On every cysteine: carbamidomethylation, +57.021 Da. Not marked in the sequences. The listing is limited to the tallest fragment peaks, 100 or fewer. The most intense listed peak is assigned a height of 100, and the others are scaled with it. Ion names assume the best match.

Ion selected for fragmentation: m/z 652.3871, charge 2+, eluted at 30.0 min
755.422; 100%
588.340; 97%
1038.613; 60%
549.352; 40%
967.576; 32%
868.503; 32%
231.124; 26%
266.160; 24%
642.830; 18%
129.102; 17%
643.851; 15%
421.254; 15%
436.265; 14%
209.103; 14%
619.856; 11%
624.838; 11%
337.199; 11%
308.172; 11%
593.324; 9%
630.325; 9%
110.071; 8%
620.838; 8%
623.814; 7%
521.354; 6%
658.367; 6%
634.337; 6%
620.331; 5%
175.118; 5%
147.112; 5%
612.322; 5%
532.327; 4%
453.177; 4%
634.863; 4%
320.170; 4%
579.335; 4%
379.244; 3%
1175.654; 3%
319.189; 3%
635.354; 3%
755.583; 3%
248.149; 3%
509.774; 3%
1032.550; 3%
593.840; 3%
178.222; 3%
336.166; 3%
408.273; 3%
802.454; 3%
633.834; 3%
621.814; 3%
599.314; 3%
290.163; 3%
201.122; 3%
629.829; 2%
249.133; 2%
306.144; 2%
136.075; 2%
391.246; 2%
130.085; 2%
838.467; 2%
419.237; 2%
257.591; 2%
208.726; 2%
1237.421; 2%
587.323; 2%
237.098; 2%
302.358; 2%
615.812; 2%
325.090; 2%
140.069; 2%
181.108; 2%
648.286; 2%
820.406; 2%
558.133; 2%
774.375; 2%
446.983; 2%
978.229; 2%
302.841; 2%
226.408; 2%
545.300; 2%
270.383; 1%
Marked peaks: y1 +R 175.118 | y5 658.367 | y6 +P 755.422 | y7 +L 868.503 | y8 +V 967.576 | y9 +A 1038.613 | y10 +H 1175.654 | y10++ 588.340 | b2 +KH 266.160 | b3 +A 337.199 | b4 +V 436.265 | b5 +L 549.352 | b2-H2O 248.149 | b2-NH3 249.133 | b3-H2O 319.189 | b3-NH3 320.170 | b4-NH3 419.237 | b5-NH3 532.327 | a4 408.273 | a5 521.354 | int HA-CO 181.108 | int HA 209.103 | int HAV 308.172 | int HAVL 421.254 | imm H 110.071
What it could be:
1. KHAVLPPIICR | 0.99
Modifications: only the fixed ones | Formula: C59H102N18O13S | Calculated monoisotopic mass: 1302.7594 Da | Explained intensity: 66% | Cleavages seen: 7 of 10 | Observed mass: 1302.760 Da | Order taken from the database: P7-C10

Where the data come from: Sample conditions: run type: standard. Fragmentation technique: HCD. Sample: chemically synthesised peptides.